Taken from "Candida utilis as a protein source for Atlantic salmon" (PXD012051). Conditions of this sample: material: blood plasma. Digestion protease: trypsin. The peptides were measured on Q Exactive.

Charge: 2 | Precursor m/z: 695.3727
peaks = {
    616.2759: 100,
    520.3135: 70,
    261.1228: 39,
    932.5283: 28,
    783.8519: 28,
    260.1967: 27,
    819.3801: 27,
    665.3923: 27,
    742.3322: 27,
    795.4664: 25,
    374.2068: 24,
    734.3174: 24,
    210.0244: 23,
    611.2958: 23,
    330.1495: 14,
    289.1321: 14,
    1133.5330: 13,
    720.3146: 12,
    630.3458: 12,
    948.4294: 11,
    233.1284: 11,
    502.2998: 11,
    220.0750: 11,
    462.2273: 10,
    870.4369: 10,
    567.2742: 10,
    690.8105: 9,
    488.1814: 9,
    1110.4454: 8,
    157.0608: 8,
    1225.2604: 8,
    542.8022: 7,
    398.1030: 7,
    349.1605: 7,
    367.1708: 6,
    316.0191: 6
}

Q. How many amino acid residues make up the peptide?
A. 11 residues long.

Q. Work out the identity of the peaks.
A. 260.20: y2, 520.31: y4, 795.47: y6, 932.53: y7, 330.15: b3, 742.33: b6, 870.44: b7, 502.30: y4-H2O, 289.13: b5-H2O^2, 349.16: internal TQH-H2O, 367.17: internal TQH, 374.21: internal PYL, 611.30: internal PTQHF

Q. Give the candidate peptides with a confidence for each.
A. MPTQHFKPYLK [firm, 99%]

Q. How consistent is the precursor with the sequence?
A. From the calculated m/z, 695.3710, an error of +2.4 ppm follows.

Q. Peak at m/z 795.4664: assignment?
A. Ion: y6. m/z: 795.4664. Corresponds to the last 6 residues (FKPYLK), charge 1+.